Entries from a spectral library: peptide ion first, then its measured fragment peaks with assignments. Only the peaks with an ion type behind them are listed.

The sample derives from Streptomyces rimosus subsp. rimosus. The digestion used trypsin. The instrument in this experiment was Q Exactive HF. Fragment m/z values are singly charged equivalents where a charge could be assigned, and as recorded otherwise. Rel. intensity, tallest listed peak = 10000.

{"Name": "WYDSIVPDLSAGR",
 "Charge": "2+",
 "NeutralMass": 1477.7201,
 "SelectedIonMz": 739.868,
 "Mz": [715.375, 814.444, 1129.588, 503.295, 322.156, 201.124, 159.092, 1014.562, 136.076, 169.134, 229.119, 175.120, 927.530, 1292.652, 197.129, 350.152],
 "y": [10000, 5537, 5332, 3909, 3577, 3352, 3347, 2952, 2363, 2019, 1759, 1694, 1344, 1309, 1180, 1089],
 "ann": ["y7", "y8", "y11", "y5", "a2", "int SI", "immonium W", "y10", "immonium Y", "int VP-CO", "int DL", "y1", "y9", "y12", "int VP", "b2"]}
Reliability: very strong